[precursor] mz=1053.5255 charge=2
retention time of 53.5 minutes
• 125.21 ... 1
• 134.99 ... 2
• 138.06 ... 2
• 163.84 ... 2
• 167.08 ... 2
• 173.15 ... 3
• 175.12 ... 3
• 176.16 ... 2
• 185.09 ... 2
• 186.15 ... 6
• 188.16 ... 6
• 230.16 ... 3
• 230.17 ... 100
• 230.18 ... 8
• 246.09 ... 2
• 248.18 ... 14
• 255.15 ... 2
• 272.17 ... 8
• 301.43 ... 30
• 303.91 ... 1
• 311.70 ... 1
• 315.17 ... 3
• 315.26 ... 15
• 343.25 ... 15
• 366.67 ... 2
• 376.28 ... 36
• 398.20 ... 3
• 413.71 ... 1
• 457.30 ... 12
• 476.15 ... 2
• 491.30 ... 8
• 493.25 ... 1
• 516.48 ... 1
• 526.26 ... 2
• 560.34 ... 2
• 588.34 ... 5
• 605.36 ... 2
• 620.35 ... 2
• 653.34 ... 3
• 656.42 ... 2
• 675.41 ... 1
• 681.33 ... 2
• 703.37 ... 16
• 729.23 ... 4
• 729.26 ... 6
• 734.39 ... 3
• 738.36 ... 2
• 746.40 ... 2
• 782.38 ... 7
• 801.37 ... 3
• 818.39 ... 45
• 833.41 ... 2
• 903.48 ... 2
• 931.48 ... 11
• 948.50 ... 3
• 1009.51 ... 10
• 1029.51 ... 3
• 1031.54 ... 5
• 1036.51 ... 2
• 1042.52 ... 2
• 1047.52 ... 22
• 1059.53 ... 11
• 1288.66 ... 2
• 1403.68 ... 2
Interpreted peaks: 376.28: y1 +K(tmt), 491.30: y2 +D, 620.35: y3 +E, 734.39: y4 +N, 1047.52: y7 +PSE, 1288.66: y9 +LQ, 1403.68: y10 +D, 343.25: b1 +(tmt)-I, 457.30: b2 +N, 588.34: b3 +M, 703.37: b4 +D, 818.39: b5 +D, 931.48: b6 +L, 1059.53: b7 +Q, 1029.51: y7-H2O, 801.37: b5-NH3, 1042.52: b7-NH3, 315.26: a1, 560.34: a3, 903.48: a6, 1031.54: a7, 167.08: internal PS-H2O, 185.09: internal PS, 246.09: internal NM, 476.15: internal NMDD, 230.17: tag ion
Proposed peptides:
1) (tmt)-INMDDLQPSENEDK(tmt) (99%)
Modifications: a TMT 6/10/11-plex tag on the N-terminus and a TMT 6/10/11-plex tag on K14 | Elemental formula: C82[13C]8H146N20[15N]2O33S | Precursor error: +0.6 ppm | Share of listed intensity explained: 68% | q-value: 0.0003 | Species: Mus musculus | Neutral mass: 2105.036 Da

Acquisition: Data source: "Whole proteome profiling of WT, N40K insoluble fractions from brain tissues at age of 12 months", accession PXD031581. The sample comes from Mus musculus. Recorded for this sample: run type: fraction series; material: hippocampus; time: 12 months of age; extract: RIPA-insoluble fraction (8 M urea, 2% SDS); tmt mix: wild type and N40K transgenic; fraction: 32. Proteins were subjected to digestion with trypsin. How were the spectra acquired? On Q Exactive HF, using HCD.